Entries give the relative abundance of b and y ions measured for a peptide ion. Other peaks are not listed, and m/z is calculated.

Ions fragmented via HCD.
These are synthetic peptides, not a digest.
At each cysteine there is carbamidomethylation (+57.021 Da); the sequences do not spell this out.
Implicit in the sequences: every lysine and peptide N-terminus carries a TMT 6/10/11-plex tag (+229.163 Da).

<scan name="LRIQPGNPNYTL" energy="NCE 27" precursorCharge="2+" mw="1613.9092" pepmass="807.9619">
<masses>233.150 343.254 396.213 447.790 499.355 504.811 553.338 607.309 610.359 612.439 691.891 740.498 742.415 837.551 875.426 894.572 1008.615 1219.711 1272.670 1382.774</masses>
<heights>11 4 3 1 4 16 9 26 57 4 100 32 82 1 15 3 24 5 1 3</heights>
<ann>"y2+" "b1+" "y3+" "b6++" "b2+" "b7++" "b8++" "y5+" "b9++" "b3+" "b10++" "b4+" "b11++" "b5+" "y8+" "b6+" "b7+" "b9+" "y11+" "b10+"</ann>
</scan>

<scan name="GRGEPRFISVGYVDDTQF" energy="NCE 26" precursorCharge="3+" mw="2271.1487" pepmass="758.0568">
<masses>166.086 294.145 315.182 395.193 441.759 515.293 571.835 615.351 625.246 629.357 664.885 693.396 724.315 774.928 824.462 881.976 939.489 990.013 1054.042 1643.806</masses>
<heights>24 22 36 7 3 2 5 5 2 12 12 14 2 42 42 49 100 56 31 2</heights>
<ann>"y1+" "y2+" "b4++" "y3+" "b6++" "b7++" "b8++" "b9++" "y5+" "b4+" "b10++" "b11++" "y6+" "b12++" "b13++" "b14++" "b15++" "b16++" "b17++" "y14+"</ann>
</scan>

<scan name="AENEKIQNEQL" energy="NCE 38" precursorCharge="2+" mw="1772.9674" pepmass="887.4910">
<masses>132.102 260.160 301.207 389.203 430.250 503.246 515.800 544.293 572.342 631.305 636.372 673.335 693.393 757.914 821.944 1030.593 1101.646 1143.677 1230.689 1271.736 1344.732 1385.779 1473.775 1514.822</masses>
<heights>4 9 46 1 50 1 80 23 55 2 85 39 84 100 55 19 9 10 7 7 4 4 3 2</heights>
<ann>"y1+" "y2+" "b1+" "y3+" "b2+" "y4+" "b5++" "b3+" "b6++" "y5+" "b7++" "b4+" "b8++" "b9++" "b10++" "b5+" "y7+" "b6+" "y8+" "b7+" "y9+" "b8+" "y10+" "b9+"</ann>
</scan>

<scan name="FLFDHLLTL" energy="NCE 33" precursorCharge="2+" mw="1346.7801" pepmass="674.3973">
<masses>233.150 377.239 445.242 490.323 501.784 558.326 608.850 637.391 752.418 889.477 1002.561</masses>
<heights>4 1 100 2 38 10 3 2 29 11 2</heights>
<ann>"y2+" "b1+" "b5++" "b2+" "b6++" "b7++" "b8++" "b3+" "b4+" "b5+" "b6+"</ann>
</scan>

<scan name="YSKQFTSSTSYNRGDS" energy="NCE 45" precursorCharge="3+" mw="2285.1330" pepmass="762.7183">
<masses>106.050 221.077 393.234 419.265 434.199 480.266 483.295 548.242 556.829 607.353 650.869 694.385 711.306 744.909 788.425 798.338 899.385 986.417 1073.449 1174.497 1321.566</masses>
<heights>7 9 88 44 22 47 100 18 52 46 34 27 19 15 14 19 23 23 20 21 18</heights>
<ann>"y1+" "y2+" "b1+" "b3++" "y4+" "b2+" "b4++" "y5+" "b5++" "b6++" "b7++" "b8++" "y6+" "b9++" "b10++" "y7+" "y8+" "y9+" "y10+" "y11+" "y12+"</ann>
</scan>